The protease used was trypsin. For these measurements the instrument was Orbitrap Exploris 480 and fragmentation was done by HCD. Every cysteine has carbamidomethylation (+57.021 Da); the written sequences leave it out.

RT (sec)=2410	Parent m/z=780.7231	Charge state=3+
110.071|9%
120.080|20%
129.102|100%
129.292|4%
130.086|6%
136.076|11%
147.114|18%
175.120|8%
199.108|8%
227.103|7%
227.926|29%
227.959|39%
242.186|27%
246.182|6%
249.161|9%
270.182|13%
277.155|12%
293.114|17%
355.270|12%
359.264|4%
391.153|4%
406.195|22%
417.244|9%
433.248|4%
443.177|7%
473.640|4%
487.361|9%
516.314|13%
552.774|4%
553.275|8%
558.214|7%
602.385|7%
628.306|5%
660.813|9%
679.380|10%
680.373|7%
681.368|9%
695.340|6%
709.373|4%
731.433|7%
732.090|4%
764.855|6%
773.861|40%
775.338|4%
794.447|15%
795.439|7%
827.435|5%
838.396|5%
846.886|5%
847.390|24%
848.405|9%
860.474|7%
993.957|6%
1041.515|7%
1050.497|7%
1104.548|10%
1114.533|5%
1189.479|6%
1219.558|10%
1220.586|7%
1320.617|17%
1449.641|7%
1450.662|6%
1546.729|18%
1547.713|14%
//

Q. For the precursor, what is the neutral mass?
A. 2339.147 Da, calculated as (m/z − 1.00728) × 3.

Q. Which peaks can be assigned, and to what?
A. [(147.11, "y1 +K"), (246.18, "y2 +V"), (359.26, "y3 +L"), (487.36, "y4 +K"), (602.39, "y5 +N[+0.9840]"), (731.43, "y6 +E"), (860.47, "y7 +E"), (1104.55, "y9 +DE"), (552.77, "y9++"), (1219.56, "y10 +D"), (1320.62, "y11 +T"), (660.81, "y11++"), (1449.64, "y12 +E"), (1546.73, "y13 +P"), (773.86, "y13++"), (847.39, "y14++ +F"), (242.19, "b2 +IK"), (355.27, "b3 +I"), (794.45, "b6 +YEF"), (129.10, "y1-H2O"), (130.09, "y1-NH3"), (764.86, "y13-H2O++"), (838.40, "y14-H2O++"), (406.20, "internal IYE"), (443.18, "internal PETD"), (120.08, "immonium F"), (136.08, "immonium Y")]

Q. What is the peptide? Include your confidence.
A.
1. IKIYEFPETDDEEEN[+0.9840]KLVK	very strong, 99%

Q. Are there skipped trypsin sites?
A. The number of missed sites is 2: after K2 and K16.

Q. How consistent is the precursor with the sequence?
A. The deviation from the calculated m/z of 780.7213 is +2.3 ppm.